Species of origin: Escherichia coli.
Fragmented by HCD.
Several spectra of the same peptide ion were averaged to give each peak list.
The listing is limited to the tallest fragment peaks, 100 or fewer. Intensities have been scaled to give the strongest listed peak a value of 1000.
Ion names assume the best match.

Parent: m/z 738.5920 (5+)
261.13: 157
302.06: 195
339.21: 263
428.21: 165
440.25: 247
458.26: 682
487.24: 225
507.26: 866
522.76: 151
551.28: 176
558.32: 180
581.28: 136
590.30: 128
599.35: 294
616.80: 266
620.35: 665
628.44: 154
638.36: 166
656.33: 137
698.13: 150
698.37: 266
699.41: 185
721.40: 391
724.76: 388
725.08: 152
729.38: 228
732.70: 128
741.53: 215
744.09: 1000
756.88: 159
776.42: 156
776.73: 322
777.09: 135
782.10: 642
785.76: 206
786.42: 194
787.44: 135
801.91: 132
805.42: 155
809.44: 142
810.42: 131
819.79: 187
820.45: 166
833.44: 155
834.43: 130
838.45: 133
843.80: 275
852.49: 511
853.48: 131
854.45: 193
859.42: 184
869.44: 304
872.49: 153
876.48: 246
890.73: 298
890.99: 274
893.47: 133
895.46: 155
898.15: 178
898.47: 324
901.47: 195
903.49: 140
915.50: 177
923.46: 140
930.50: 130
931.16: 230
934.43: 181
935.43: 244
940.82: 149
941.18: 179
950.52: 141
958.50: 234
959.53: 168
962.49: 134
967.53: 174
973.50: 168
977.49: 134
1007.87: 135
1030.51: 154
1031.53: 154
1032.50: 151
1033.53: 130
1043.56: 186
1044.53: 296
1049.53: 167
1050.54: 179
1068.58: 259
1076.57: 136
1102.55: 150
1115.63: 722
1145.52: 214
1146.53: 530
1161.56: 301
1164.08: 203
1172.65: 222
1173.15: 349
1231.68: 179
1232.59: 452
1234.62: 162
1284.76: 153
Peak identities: 628.44 -> y6; 741.53 -> y7; 1284.76 -> y11; 699.41 -> y12^2; 1115.63 -> y19^2; 744.09 -> y19^3; 1172.65 -> y20^2; 782.10 -> y20^3; 819.79 -> y21^3; 940.82 -> y24^3; 869.44 -> b8; 1032.50 -> b9; 1161.56 -> b10; 581.28 -> b10^2; 1232.59 -> b11; 616.80 -> b11^2; 805.42 -> b15-H2O^2; 428.21 -> internal EAIN; 1173.15 -> y20^2 M+1
Match: MGPGLHYLYEAINPAELREHIENYHLLLAALK, probability 90%
Protein match: HTH-type transcriptional regulator McbR (mcbR, P76114)
Location: 162-193
Order not shown by the fragments: M1-L8, P14-H20, E22-H25, L27-K32